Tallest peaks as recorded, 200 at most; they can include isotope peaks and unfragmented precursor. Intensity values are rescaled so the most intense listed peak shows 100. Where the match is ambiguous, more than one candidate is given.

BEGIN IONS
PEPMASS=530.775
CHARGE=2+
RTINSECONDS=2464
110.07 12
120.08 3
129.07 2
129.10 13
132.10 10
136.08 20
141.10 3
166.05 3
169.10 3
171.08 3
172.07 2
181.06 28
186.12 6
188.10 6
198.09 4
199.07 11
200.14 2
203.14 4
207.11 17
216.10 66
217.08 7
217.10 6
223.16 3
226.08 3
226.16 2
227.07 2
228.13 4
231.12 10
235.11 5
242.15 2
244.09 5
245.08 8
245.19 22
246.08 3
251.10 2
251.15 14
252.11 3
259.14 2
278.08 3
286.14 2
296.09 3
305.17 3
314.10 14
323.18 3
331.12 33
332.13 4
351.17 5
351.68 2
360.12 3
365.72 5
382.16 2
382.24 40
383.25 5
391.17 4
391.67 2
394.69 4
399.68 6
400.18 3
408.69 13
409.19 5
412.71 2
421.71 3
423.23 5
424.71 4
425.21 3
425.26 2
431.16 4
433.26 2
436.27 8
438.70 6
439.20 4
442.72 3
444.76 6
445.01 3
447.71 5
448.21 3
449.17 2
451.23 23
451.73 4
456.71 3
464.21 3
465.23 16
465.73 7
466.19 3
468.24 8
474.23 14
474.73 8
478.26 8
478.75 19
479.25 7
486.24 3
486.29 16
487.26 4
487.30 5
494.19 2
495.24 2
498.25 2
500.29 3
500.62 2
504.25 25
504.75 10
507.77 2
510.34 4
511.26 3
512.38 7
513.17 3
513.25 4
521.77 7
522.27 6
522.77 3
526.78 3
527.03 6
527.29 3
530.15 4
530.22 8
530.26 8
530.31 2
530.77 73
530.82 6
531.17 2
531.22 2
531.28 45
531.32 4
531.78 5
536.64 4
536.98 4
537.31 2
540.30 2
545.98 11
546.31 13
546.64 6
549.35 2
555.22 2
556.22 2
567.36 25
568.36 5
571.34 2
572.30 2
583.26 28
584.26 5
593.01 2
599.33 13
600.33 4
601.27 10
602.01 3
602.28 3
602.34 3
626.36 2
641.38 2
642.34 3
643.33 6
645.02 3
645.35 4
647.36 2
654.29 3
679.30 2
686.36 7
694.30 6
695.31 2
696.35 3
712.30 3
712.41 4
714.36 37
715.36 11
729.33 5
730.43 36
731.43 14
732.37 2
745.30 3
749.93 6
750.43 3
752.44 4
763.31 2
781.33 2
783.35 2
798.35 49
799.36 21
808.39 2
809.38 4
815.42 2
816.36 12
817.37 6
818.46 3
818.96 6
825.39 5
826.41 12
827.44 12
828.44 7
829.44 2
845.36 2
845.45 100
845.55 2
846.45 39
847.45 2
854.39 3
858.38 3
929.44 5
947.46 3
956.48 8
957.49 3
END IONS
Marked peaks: 132.10 y1 +L, 245.19 y2 +L, 382.24 y3 +H, 510.34 y4 +K, 567.36 y5 +G, 730.43 y6 +Y, 365.72 y6^2+, 845.45 y7 +D, 423.23 y7^2+, 487.26 y8^2+ +Q, 216.10 b2 +SQ, 331.12 b3 +D, 494.19 b4 +Y, 679.30 b6 +GK, 816.36 b7 +H, 408.69 b7^2+, 929.44 b8 +L, 465.23 b8^2+, 827.44 y7-H2O, 956.48 y8-NH3, 478.26 y8-H2O^2+, 478.75 y8-NH3^2+, 198.09 b2-H2O, 199.07 b2-NH3, 314.10 b3-NH3, 798.35 b7-H2O, 399.68 b7-H2O^2+, 400.18 b7-NH3^2+, 456.71 b8-NH3^2+, 188.10 a2, 466.19 a4, 521.77 prec-H2O^2+, 530.77 prec^2+, 186.12 int(GK), 223.16 int(HL-CO), 244.09 int(QD), 251.15 int(HL), 323.18 int(GKH), 436.27 int(GKHL), 464.21 int(DYGK), 486.24 int(YGKH), 110.07 imm(H), 136.08 imm(Y), 217.10 b2 isotope, 332.13 b3 isotope, 383.25 y3 isotope, 409.19 b7^2+ isotope, 465.73 b8^2+ isotope, 479.25 y8-NH3^2+ isotope, 522.27 prec-H2O^2+ isotope, 522.77 prec-H2O^2+ 2nd isotope, 568.36 y5 isotope, 731.43 y6 isotope, 799.36 b7-H2O isotope, 817.37 b7 isotope, 828.44 y7-H2O isotope, 846.45 y7 isotope, 847.45 y7 2nd isotope, 957.49 y8-NH3 isotope
Leading candidate: SQDYGKHLL
Certainty: confident
Bond coverage: 8 of 8 | Species: Homo sapiens | Neutral mass: 1059.535 Da

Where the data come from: This sample is of Homo sapiens origin. Sample conditions: extract: HLA-I bound peptides (immunoprecipitation). Digestion: none; peptides measured without protease treatment. Instrument and fragmentation method: Orbitrap Fusion Lumos, HCD.